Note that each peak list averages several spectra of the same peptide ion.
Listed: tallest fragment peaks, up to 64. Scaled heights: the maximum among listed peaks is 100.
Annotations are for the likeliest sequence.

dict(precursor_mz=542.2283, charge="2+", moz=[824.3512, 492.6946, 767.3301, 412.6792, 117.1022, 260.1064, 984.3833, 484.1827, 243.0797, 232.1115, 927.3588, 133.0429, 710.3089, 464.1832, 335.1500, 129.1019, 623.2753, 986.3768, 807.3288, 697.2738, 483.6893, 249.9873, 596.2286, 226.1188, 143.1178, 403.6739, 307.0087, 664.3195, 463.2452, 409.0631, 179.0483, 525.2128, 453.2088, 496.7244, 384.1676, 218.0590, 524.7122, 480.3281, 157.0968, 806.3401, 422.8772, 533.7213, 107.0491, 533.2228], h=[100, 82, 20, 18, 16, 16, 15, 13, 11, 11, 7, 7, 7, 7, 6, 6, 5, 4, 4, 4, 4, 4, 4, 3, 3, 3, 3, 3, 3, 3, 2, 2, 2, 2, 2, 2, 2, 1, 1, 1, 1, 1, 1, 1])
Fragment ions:
179.05  y1+ +C(+57.02)
335.15  y2+ +R
463.25  y3+ +K
623.28  y4+ +C(+57.02)
710.31  y5+ +S
767.33  y6+ +G
384.17  y6++
824.35  y7+ +G
412.68  y7++
984.38  y8+ +C(+57.02)
492.69  y8++
260.11  b2+ +VC(+57.02)
453.21  b8++
806.34  y7-H2O+
807.33  y7-NH3+
403.67  y7-H2O++
483.69  y8-H2O++
484.18  y8-NH3++
232.11  a2+
533.22  prec-H2O++
533.72  prec-NH3++
218.06  C(+57.02)G internal
133.04  immonium C(cam)
Best hit: VC(+57.02)GGSC(+57.02)KRC(+57.02), firm
PTMs: carbamidomethylation on C2, carbamidomethylation on C6 and carbamidomethylation on C9 | Molecular formula: C39H70N16O14S3 | Calculated mass: 1082.4420 Da | Share of listed intensity explained: 79% | Bond coverage: 8 of 8 | Protein match: Keratin, type II cuticular Hb6 (KRT86, O43790)

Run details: The sample comes from Homo sapiens. The method of fragmentation was HCD.